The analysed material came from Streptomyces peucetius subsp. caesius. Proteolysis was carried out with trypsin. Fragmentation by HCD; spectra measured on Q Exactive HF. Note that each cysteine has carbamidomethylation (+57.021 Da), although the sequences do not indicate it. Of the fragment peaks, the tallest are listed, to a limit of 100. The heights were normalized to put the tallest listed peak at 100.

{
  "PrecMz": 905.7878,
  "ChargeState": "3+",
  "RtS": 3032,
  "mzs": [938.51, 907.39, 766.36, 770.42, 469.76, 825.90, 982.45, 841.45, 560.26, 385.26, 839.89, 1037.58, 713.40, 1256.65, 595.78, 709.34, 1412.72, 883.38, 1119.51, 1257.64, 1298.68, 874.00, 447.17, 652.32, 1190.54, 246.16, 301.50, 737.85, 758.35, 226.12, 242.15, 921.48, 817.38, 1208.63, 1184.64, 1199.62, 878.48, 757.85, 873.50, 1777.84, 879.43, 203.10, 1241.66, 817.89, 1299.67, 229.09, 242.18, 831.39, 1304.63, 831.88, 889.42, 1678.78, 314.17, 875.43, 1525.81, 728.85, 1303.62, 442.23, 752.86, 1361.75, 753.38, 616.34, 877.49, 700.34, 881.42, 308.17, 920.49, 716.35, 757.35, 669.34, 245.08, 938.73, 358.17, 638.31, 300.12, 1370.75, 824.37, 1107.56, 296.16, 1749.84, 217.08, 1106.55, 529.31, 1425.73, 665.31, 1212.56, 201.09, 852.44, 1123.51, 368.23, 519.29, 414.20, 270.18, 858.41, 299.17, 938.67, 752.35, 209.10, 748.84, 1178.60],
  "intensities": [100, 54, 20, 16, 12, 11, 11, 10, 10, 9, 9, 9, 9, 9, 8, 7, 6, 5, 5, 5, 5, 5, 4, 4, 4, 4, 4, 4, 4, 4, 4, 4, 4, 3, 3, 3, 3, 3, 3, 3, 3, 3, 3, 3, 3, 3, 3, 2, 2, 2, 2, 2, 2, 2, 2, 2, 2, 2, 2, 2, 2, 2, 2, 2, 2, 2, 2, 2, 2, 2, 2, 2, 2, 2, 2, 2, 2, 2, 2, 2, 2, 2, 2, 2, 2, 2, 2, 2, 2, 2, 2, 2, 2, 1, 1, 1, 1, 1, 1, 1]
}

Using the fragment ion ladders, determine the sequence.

With a charge of 3+, the precursor at m/z 905.7878 amounts to 2714.342 Da as a neutral molecule.

y ions, from the C-terminus, starting at water plus a proton (19.018):
y 385.26: +366.24 = an unassigned stretch
y 529.31: +144.05 = possibly G + S
y 616.34: +87.03 = S
y 713.40: +97.06 = P
y 770.42: +57.02 = G
y 841.45: +71.03 = A
y 938.51: +97.06 = P
y 1037.58: +99.07 = V
y 1184.64: +147.06 = F
y 1241.66: +57.02 = G
y 1298.68: +57.02 = G
y 1412.72: +114.04 = N
y 1525.81: +113.09 = L/I
Going from the last y ion to the whole peptide (MH+): 1189.54 = an unassigned stretch

b series, read from the N-terminus, starting from a proton (1.007):
b2 203.10: +202.09 = possibly A + M, or T + T
b4 447.17: +244.07 = possibly D + E, or M(+15.99) + P
b5 560.26: +113.09 = L/I
b 883.38: +323.12 = possibly H + W
b 982.45: +99.07 = V
b 1119.51: +137.06 = H
b 1190.54: +71.03 = A
b 1303.62: +113.08 = L/I
b 1678.78: +375.16 = an unassigned stretch
b 1777.84: +99.06 = V

Partial sequence: {202.09}{244.07}L{323.12}VHALNGGFVPAGPS{144.05}{366.24}. L is written for L/I.

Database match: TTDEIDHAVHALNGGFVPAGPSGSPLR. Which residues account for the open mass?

202.09: TT, 202.095 by calculation
244.07: DE, 244.070 by calculation
323.12: DHA, 323.123 by calculation
144.05: GS, 144.053 by calculation
366.24: PLR, 366.238 by calculation
Its calculated mass is 2714.341 Da, and the precursor gives 2714.342.

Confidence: near certain, 99%
Fragment assignments:
385.26  y3
529.31  y5
616.34  y6
713.40  y7
770.42  y8
841.45  y9
938.51  y10
469.76  y10(2+)
1037.58  y11
519.29  y11(2+)
1184.64  y12
1241.66  y13
1298.68  y14
1412.72  y15
1525.81  y16
1199.62  y24(2+)
203.10  b2
447.17  b4
560.26  b5
883.38  b8
982.45  b9
1119.51  b10
1190.54  b11
595.78  b11(2+)
1303.62  b12
652.32  b12(2+)
709.34  b13(2+)
737.85  b14(2+)
766.36  b15(2+)
1678.78  b16
839.89  b16(2+)
1777.84  b17
889.42  b17(2+)
368.23  y3-17
753.38  y8-17
920.49  y10-18
921.48  y10-17
300.12  b3-18
700.34  b13-18(2+)
728.85  b14-18(2+)
757.35  b15-18(2+)
757.85  b15-17(2+)
1749.84  a17
209.10  internal-HA
217.08  internal-TD
226.12  internal-PAG
229.09  internal-NGG
245.08  internal-DE
299.17  internal-ALN
308.17  internal-HAV
758.35  b15-17(2+) isotope
1304.63  b12 isotope